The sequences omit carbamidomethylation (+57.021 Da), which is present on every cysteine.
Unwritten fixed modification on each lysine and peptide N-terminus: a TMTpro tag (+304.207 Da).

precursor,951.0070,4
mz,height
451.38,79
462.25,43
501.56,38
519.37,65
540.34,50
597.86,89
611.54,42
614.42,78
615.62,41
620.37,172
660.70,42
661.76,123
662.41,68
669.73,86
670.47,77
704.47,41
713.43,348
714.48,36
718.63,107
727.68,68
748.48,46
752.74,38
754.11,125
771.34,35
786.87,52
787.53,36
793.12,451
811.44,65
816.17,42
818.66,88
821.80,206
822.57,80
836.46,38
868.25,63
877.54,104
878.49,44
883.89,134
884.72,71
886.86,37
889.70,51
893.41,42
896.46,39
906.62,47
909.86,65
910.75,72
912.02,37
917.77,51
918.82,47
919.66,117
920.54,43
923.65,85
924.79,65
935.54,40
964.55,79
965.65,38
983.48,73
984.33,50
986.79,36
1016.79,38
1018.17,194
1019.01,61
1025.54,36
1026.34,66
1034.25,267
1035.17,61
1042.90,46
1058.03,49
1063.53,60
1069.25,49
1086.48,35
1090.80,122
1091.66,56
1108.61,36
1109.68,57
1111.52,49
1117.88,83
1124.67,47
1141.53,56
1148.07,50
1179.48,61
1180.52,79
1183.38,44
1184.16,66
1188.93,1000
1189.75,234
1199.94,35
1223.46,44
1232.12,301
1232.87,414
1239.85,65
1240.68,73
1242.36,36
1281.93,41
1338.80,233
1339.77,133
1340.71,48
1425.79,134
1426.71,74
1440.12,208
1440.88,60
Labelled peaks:
451.38  y1 +K
614.42  y2 +Y
923.65  y5 +PVL
597.86  y7²⁺ +DR
718.63  y9²⁺ +LQ
754.11  y10²⁺ +A
818.66  y11²⁺ +E
919.66  y13²⁺ +AM
1034.25  y15²⁺ +TQ
1090.80  y16²⁺ +L
1188.93  y18²⁺ +PV
793.12  y18³⁺
1232.12  y19²⁺ +S
519.37  b2 +TL
620.37  b3 +T
748.48  b4 +Q
877.54  b5 +E
964.55  b6 +S
1124.67  b7 +C
1338.80  b9 +DV
1425.79  b10 +S
713.43  b10²⁺
1018.17  b16²⁺
1440.12  b23²⁺
615.62  y2 iso1
878.49  b5 iso1
965.65  b6 iso1
1339.77  b9 iso1
1426.71  b10 iso1
Leading candidate: TLTQESCDVSPVLTQAMEALQDRPVLYK 0.99
Modified residues: only the fixed ones
Error: +0.1 ppm
Explained intensity: 52%
Bonds covered: 19 of 27
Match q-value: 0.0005
From protein: Conserved oligomeric Golgi complex subunit 6 (COG6, Q9Y2V7)
Protein's organism: Homo sapiens
Measured neutral mass: 3799.999 Da
Order not shown by the fragments: T1-L2, D8-V9, P11-V12, T14-Q15, L20-Q21, D22-R23, P24-L26

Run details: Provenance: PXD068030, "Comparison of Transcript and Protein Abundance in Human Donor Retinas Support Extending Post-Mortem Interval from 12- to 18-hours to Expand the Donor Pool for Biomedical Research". This sample is of Homo sapiens origin. The sample: material: retina (macular punch inferior to fovea); mixed in multiplex: post-mortem interval 12 h and 18 h, 7 donors; fraction: high pH fraction 30% acetonitrile. The protease here was trypsin. Note that the data were acquired on Orbitrap Eclipse with CID fragmentation. Expect fragment mass errors of up to 0.5 m/z.